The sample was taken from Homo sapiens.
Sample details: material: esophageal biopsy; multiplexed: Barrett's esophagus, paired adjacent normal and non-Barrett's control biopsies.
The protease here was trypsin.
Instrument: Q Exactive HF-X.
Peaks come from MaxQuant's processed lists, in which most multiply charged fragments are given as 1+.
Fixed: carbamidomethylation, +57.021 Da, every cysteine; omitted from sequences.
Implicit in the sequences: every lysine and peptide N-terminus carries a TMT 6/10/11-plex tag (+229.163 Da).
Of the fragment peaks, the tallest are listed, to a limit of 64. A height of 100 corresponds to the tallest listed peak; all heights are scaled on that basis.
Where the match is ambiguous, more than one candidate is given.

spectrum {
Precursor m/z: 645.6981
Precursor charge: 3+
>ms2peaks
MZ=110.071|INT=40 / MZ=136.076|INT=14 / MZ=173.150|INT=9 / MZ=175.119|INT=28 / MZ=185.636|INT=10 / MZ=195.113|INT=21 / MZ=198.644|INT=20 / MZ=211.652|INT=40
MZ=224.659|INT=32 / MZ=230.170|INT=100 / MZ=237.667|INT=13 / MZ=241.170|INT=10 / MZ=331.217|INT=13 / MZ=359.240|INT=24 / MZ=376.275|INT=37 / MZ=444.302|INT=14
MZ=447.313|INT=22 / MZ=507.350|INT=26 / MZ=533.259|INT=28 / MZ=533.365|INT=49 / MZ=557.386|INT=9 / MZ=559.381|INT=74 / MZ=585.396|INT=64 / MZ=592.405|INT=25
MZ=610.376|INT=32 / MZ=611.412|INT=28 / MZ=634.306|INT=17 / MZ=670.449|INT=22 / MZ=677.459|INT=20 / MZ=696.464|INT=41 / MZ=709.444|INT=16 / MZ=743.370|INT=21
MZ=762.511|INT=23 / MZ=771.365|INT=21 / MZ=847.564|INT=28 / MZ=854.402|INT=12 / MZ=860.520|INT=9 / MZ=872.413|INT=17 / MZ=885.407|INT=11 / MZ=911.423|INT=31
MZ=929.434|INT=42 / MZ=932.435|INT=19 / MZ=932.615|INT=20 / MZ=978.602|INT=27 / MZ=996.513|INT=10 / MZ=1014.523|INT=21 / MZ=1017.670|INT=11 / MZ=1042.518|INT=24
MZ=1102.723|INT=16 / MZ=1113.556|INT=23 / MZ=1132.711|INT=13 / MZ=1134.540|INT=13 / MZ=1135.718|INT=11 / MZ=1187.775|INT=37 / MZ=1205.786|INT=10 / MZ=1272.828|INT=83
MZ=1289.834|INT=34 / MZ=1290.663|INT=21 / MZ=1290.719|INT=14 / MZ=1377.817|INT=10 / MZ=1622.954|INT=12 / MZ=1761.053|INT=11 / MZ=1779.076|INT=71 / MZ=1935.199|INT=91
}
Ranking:
#1 MGDTHTGLALVYAK [0.99]
Molecular formula: C81[13C]8H145N19[15N]2O24S; Theoretical neutral mass: 1934.0701 Da; Precursor error: +1.2 ppm; Bonds covered: 11 of 13
Peak identities: 110.071 H immonium | 136.076 Y immonium | 230.170 cleaved tag | 376.275 y1 | 447.313 y2 | 533.259 b3 | 610.376 y3 | 634.306 b4 | 709.444 y4 | 743.370 a5 | 771.365 b5 | 854.402 b6-H2O | 872.413 b6 | 911.423 b7-H2O | 929.434 b7 | 1014.523 a8 | 1042.518 b8 | 1113.556 b9